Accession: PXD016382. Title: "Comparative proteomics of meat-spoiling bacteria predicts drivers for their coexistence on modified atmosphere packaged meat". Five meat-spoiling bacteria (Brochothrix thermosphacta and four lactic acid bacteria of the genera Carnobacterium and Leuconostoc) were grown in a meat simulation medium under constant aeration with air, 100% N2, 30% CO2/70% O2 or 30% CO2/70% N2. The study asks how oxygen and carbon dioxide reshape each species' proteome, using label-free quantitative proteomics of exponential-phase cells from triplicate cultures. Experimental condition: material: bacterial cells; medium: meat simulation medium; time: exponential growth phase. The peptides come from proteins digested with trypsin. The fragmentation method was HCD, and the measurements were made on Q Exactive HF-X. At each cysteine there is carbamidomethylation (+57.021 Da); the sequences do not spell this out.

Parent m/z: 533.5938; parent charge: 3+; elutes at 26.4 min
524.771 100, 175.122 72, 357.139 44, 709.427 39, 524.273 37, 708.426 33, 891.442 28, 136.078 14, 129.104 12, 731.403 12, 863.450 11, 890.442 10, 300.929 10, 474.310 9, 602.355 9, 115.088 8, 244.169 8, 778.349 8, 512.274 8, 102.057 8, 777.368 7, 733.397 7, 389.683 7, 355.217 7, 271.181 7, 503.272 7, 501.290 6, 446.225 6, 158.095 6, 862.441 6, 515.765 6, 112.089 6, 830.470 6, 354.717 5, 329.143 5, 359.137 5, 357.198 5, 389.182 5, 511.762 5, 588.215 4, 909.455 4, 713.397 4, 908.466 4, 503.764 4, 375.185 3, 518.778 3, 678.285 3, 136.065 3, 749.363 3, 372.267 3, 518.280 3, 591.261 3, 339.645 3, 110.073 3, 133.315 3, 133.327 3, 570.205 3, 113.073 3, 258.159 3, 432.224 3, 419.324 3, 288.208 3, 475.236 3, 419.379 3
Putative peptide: ENNM[Oxidation]TYVETEKPK [90%]
Modifications: oxidation on M4 | Molecular formula: C67H107N17O26S | Theoretical neutral mass: 1597.7294 Da | Precursor mass error: +18.9 ppm | Intensity explained: 13% | Cleavages seen: 5 of 12 | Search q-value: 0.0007 | Protein: Endonuclease MutS2 (mutSB, A0A1D2L830)
Fragment matches:
524.771 100 (none), 175.122 72 (none), 357.139 44 (none), 709.427 39 (none), 524.273 37 (none), 708.426 33 (none), 891.442 28 (none), 136.078 14 (imm Y), 129.104 12 (y1-H2O+), 731.403 12 (y6+), 863.450 11 (none), 890.442 10 (none), 300.929 10 (none), 474.310 9 (none), 602.355 9 (y5+), 115.088 8 (none), 244.169 8 (y2+), 778.349 8 (none), 512.274 8 (none), 102.057 8 (a1+), 777.368 7 (none), 733.397 7 (none), 389.683 7 (none), 355.217 7 (none), 271.181 7 (none), 503.272 7 (none), 501.290 6 (none), 446.225 6 (none), 158.095 6 (none), 862.441 6 (none), 515.765 6 (none), 112.089 6 (none), 830.470 6 (y7+), 354.717 5 (none), 329.143 5 (none), 359.137 5 (none), 357.198 5 (y6-H2O++), 389.182 5 (none), 511.762 5 (none), 588.215 4 (b5-H2O+), 909.455 4 (none), 713.397 4 (y6-H2O+), 908.466 4 (none), 503.764 4 (none), 375.185 3 (none), 518.778 3 (none), 678.285 3 (none), 136.065 3 (none), 749.363 3 (none), 372.267 3 (y3+), 518.280 3 (none), 591.261 3 (none), 339.645 3 (none), 110.073 3 (none), 133.315 3 (none), 133.327 3 (none), 570.205 3 (none), 113.073 3 (none), 258.159 3 (none), 432.224 3 (none), 419.324 3 (none), 288.208 3 (none), 475.236 3 (none), 419.379 3 (none)